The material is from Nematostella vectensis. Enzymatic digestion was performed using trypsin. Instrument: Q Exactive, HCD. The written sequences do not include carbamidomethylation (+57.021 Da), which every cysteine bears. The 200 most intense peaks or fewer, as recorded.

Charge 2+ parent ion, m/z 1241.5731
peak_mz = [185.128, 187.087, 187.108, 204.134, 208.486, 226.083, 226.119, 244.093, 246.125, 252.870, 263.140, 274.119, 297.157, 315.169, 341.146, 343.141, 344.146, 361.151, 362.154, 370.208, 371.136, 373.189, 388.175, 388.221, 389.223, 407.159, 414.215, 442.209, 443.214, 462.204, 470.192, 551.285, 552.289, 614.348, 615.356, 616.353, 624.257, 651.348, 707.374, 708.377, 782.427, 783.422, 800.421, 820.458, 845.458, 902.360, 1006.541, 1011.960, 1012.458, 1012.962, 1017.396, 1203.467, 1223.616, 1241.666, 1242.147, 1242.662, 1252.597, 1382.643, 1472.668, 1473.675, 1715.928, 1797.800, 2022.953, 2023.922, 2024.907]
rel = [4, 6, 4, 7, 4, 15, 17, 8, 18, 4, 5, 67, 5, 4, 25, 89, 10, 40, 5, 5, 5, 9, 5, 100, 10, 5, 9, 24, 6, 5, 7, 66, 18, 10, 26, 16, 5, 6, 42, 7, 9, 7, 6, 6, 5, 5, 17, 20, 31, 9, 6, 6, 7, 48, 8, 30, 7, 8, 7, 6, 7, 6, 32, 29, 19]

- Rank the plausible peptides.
  SWSVPQDEATEMDWIGVYPSGK - firm, 99%

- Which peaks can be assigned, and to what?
  m/z 187.108: y2-NH3
m/z 204.134: y2
m/z 226.119: int(PQ)
m/z 244.093: int(QD)
m/z 246.125: a2
m/z 263.140: int(VY)
m/z 274.119: b2
m/z 341.146: int(PQD)
m/z 343.141: b3-H2O
m/z 344.146: b3-H2O isotope
m/z 361.151: b3
m/z 362.154: b3 isotope
m/z 370.208: y4-H2O
m/z 373.189: int(WSV)
m/z 388.221: y4
m/z 389.223: y4 isotope
m/z 442.209: b4-H2O
m/z 443.214: b4-H2O isotope
m/z 470.192: int(PQDE)
m/z 551.285: y5
m/z 552.289: y5 isotope
m/z 707.374: y7
m/z 708.377: y7 isotope
m/z 820.458: y8
m/z 1006.541: y9
m/z 1011.960: y18^2+
m/z 1012.458: y18^2+ isotope
m/z 1012.962: y18^2+ 2nd isotope
m/z 1252.597: y11
m/z 1797.800: y16

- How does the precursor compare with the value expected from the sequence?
  Calculated m/z 1241.5652 implies an error of +6.4 ppm.

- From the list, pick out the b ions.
  b2 and b3.

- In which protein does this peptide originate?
  PLL-like beta propeller domain-containing protein (NEMVEDRAFT_v1g119730, A7SIL6), residues 161 to 182.